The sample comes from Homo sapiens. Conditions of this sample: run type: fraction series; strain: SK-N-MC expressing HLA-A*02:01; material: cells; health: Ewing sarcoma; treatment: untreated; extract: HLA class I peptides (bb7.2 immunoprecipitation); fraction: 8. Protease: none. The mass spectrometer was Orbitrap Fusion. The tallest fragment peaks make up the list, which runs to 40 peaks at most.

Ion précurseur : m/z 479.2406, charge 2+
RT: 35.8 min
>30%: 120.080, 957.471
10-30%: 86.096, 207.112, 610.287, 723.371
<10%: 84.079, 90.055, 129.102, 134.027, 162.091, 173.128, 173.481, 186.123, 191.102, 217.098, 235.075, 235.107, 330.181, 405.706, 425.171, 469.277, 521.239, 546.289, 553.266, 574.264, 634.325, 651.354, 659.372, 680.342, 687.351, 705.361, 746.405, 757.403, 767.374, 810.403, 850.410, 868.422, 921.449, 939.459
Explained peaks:
90.055	y_1
191.102	y_2
425.171	y_4
553.266	y_5
610.287	y_6
723.371	y_7
810.403	y_8
405.706	y_8(2+)
235.107	b_2
680.342	b_6
767.374	b_7
868.422	b_8
546.289	y_6-64
659.372	y_7-64
705.361	y_7-18
746.405	y_8-64
217.098	b_2-18
330.181	b_3-18
850.410	b_8-18
207.112	a_2
957.471	prec
186.123	int GK
235.075	int M(+15.99)S
84.079	K-17 immonium
86.096	L/I immonium
120.080	F immonium
ID: FSIGKM(+15.99)STA, probability 0.99
Theoretical neutral mass: 956.4637 Da | Mass error: +3.1 ppm | Matched intensity: 85% | Neutral mass: 956.467 Da | Residues whose order the peaks leave open: none